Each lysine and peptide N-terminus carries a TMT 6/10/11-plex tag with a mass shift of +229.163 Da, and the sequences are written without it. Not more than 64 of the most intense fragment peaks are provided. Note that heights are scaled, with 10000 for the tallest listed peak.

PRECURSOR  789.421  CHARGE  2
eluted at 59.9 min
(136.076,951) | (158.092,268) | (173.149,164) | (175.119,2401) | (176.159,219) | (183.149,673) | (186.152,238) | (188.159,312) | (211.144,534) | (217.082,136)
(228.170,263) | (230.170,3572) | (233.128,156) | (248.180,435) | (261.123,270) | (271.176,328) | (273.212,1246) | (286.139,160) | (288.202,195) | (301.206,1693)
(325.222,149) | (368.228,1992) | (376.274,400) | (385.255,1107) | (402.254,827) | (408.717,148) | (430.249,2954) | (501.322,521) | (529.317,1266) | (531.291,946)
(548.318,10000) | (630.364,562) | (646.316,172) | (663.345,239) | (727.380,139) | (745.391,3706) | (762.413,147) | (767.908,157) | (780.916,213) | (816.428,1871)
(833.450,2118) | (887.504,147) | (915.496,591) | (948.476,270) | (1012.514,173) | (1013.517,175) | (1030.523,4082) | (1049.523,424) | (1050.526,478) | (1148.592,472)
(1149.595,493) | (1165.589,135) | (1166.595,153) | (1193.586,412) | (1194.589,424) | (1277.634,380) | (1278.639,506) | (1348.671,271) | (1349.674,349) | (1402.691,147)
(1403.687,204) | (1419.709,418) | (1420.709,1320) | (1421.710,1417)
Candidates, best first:
1. AEVTDAVDYPIR	0.99
PTMs: only the fixed ones
Theoretical neutral mass: 1576.8300 Da
Share of listed intensity explained: 88%
From protein: Breast carcinoma-amplified sequence 3 homolog (rudhira, Q8SY41)
Location: 992-1003
Observed mass: 1576.827 Da
Order taken from the database: none
Peaks accounted for:
136.08 immonium Y
158.09 y1-NH3
175.12 y1
183.15 int PI-CO
211.14 int PI
217.08 int TD
230.17 intact tag
233.13 int YP-CO
261.12 int YP
271.18 y2-NH3
273.21 a1
286.14 int DAV
288.20 y2
301.21 b1
368.23 y3-NH3
385.26 y3
402.25 a2
408.72 y7-NH3(2+)
430.25 b2
501.32 a3
529.32 b3
531.29 y4-NH3
548.32 y4
630.36 b4
646.32 y5-NH3
663.35 y5
727.38 b5-H2O
745.39 b5
762.41 y6
816.43 b6
833.45 y7
887.50 a7
915.50 b7
948.48 y8
1012.51 b8-H2O
1013.52 b8-H2O 13C
1030.52 b8
1049.52 y9
1050.53 y9 13C
1148.59 y10
1149.60 y10 13C
1165.59 a9
1166.60 a9 13C
1193.59 b9
1194.59 b9 13C
1277.63 y11
1278.64 y11 13C

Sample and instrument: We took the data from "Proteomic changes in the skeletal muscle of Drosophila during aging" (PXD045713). Sample origin: Drosophila melanogaster. Experimental condition: run type: fraction series; strain: w1118; material: thorax (skeletal muscle), male; mixed conditions: age 1 week and 8 weeks; fraction: 2. The digest was prepared with trypsin. Peptides were fragmented with HCD and the spectra were recorded on Orbitrap Fusion.